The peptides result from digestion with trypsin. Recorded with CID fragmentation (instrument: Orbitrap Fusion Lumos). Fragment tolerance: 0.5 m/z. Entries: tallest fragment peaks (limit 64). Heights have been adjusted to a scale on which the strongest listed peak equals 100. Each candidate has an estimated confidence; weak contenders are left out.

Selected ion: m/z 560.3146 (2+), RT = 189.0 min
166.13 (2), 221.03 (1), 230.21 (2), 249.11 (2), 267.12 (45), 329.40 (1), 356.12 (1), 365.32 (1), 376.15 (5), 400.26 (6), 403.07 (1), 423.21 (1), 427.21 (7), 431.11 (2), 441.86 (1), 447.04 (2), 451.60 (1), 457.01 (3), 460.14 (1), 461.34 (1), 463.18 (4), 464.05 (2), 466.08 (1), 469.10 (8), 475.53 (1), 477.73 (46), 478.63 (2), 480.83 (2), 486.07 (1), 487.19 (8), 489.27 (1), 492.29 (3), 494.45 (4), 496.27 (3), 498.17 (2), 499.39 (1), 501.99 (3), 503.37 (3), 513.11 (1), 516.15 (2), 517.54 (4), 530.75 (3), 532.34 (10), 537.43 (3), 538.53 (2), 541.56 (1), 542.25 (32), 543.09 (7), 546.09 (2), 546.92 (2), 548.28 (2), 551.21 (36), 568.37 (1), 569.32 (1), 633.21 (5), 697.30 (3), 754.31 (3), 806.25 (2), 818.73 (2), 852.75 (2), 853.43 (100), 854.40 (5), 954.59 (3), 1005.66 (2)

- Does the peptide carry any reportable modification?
  Yes, report a TMT 6/10/11-plex tag on the N-terminus.

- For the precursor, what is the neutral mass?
  The m/z less the proton mass (1.00728), all multiplied by 2, is 1118.615 Da.

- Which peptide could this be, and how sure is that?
  (tmt)-AGEPLGVTF (95%)

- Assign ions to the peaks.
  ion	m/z
y2+	267.12
b3-H2O+	469.10
b3+	487.19
precursor-H2O++	551.21
y6+	633.21
b5+	697.30
b6+	754.31
b7+	853.43
b7+ M+1	854.40
b8+	954.59

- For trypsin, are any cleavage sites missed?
  No site was missed.

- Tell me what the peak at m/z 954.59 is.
  Peak m/z 954.59 -> b8+: the first 8 residues (AGEPLGVT), charge 1+.